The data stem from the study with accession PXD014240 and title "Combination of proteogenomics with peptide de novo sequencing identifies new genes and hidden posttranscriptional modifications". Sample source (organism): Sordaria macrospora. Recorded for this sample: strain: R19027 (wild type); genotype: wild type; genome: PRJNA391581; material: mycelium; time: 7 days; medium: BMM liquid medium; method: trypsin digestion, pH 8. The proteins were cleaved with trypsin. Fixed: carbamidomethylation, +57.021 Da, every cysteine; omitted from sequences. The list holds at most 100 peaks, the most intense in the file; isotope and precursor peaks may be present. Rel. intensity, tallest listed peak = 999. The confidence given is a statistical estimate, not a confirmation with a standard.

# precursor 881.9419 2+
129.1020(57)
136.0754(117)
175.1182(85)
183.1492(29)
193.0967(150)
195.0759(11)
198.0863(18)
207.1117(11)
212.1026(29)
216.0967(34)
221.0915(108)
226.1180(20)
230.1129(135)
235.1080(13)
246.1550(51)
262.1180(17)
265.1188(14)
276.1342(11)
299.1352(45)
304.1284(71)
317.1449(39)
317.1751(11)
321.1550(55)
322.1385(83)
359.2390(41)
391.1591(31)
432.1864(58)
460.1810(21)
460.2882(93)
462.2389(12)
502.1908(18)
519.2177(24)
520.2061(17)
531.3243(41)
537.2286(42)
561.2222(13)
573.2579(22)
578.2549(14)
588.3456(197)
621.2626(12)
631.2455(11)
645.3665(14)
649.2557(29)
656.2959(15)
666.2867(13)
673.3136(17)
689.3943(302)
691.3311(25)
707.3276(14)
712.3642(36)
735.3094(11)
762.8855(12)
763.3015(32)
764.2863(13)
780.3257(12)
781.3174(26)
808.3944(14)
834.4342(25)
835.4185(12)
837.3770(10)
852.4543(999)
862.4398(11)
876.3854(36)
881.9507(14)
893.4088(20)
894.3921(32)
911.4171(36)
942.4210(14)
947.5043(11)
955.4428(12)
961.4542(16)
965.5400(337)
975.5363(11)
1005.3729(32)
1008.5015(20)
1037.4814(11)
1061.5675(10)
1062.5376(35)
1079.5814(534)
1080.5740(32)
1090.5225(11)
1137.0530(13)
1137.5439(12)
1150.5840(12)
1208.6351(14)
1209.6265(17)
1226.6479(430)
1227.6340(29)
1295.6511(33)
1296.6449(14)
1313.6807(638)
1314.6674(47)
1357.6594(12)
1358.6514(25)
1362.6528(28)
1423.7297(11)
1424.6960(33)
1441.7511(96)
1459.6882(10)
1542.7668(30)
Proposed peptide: GYTQSFNIYTGATLAR (firm)
Modifications: none | Molecular formula: C79H119N21O25 | Calculated mass: 1761.8686 Da | Matched intensity: 82% | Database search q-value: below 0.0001 | Residues the ladder does not order: G1-Y2
Ion assignments: y1 at 175.1182, y2 at 246.1550, y3 at 359.2390, y4 at 460.2882, y5 at 531.3243, y6 at 588.3456, y7 at 689.3943, y8 at 852.4543, y9 at 965.5400, y10 at 1079.5814, y11 at 1226.6479, y12 at 1313.6807, y13 at 1441.7511, b2 at 221.0915, b3 at 322.1385, b5 at 537.2286, b8 at 911.4171, y10-H2O at 1061.5675, y11-H2O at 1208.6351, y11-NH3 at 1209.6265, y13-H2O at 1423.7297, y13-H2O 2+ at 712.3642, y14-H2O 2+ at 762.8855, b3-H2O at 304.1284, b4-H2O at 432.1864, b5-H2O at 519.2177, b5-NH3 at 520.2061, b6-H2O at 666.2867, b7-H2O at 780.3257, b7-NH3 at 781.3174, b8-H2O at 893.4088, b8-NH3 at 894.3921, a2 at 193.0967, internal-QS-H2O at 198.0863, internal-SF-CO at 207.1117, internal-TQ-H2O at 212.1026, internal-QS at 216.0967, internal-TQ at 230.1129, internal-SF at 235.1080, internal-FN at 262.1180, internal-YT at 265.1188, internal-TQS-H2O at 299.1352, internal-TQS at 317.1449, imm Y at 136.0754